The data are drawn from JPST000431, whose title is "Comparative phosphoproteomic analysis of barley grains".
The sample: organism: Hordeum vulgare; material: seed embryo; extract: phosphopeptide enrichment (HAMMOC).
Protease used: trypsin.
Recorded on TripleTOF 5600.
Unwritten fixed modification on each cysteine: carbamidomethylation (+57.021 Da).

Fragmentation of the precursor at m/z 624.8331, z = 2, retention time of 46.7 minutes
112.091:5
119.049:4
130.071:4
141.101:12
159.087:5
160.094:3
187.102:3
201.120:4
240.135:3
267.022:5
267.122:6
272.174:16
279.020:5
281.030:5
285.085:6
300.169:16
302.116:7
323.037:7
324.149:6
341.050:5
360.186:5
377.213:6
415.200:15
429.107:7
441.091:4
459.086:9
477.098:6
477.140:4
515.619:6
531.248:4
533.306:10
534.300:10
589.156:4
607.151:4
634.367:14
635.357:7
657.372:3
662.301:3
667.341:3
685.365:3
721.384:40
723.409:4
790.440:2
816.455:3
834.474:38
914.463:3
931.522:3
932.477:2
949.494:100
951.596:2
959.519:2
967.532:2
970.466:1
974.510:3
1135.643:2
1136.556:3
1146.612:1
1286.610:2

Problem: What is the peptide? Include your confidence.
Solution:
#1 LWDLSTGVTTR (confidence 99%)

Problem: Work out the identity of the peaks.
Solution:
ion	m/z
a2	272.174
b2	300.169
int WD	302.116
y3-NH3	360.186
y3	377.213
b3	415.200
y5	533.306
y7	721.384
y8-H2O	816.455
y8	834.474
y9-NH3	932.477
y9	949.494

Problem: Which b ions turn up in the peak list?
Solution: b2 and b3.

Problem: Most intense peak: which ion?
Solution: The ion y9 gives the peak at m/z 949.494; it corresponds to the last 9 residues (DLSTGVTTR), charge 1+.

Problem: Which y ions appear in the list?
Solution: y3, y5, y7, y8 and y9.

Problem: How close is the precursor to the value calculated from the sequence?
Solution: m/z (calc) = 624.8328; error = +0.5 ppm.